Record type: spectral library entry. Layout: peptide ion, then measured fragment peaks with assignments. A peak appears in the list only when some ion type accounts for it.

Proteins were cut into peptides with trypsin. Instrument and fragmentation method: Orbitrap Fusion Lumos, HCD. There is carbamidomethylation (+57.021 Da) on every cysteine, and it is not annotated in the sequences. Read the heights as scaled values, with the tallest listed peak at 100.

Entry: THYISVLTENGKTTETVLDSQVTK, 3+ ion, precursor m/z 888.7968
129.10=24 = y1-H2O
147.11=7 = y1
186.12=6 = int. GK
201.12=5 = int. IS
211.12=10 = a2
221.10=8 = b2-H2O
239.11=100 = b2
248.16=19 = y2
347.23=8 = y3
402.18=61 = b3
515.26=13 = b4
562.32=19 = y5
584.28=6 = b5-H2O
602.29=6 = b5
677.35=11 = y6
683.35=12 = b6-H2O
701.36=9 = b6
790.43=16 = y7
814.45=9 = b7
990.55=13 = y9
1075.57=7 = y20(2+)
1119.59=8 = y10
1132.11=5 = y21(2+)
1200.61=36 = b22-NH3(2+)
1213.64=7 = y22(2+)
1220.64=14 = y11
1321.69=21 = y12
Confidence in the match: confident

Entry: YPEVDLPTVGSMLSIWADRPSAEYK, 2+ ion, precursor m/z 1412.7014
129.10=11 = y1-H2O
136.08=49 = imm. Y
187.07=13 = int. AD
199.11=45 = int. PT
201.09=25 = int. AE
227.10=100 = int. PE
233.13=27 = a2
261.12=29 = b2
298.18=15 = int. PTV
326.17=44 = int. PEV
372.16=10 = b3-H2O
390.17=46 = b3
441.20=82 = int. PEVD
461.24=21 = a4
489.23=20 = b4
554.28=40 = int. PEVDL
586.25=13 = b5-H2O
604.26=65 = b5
689.35=66 = a6
694.34=17 = y6
717.35=29 = b6
850.44=63 = y7
965.47=11 = y8
1036.51=17 = y9
1054.53=11 = y19(2+)
1055.02=17 = y19(2+)+i
1222.59=36 = y10
1335.67=11 = y11
1336.67=11 = y11+i
1422.70=36 = y12
1535.79=20 = y13
1666.83=16 = y14
1753.87=17 = y15
1810.88=74 = y16
1909.94=13 = y17
1910.96=18 = y17+i
2090.03=10 = y19-H2O
2108.05=93 = y19
Confidence in the match: confident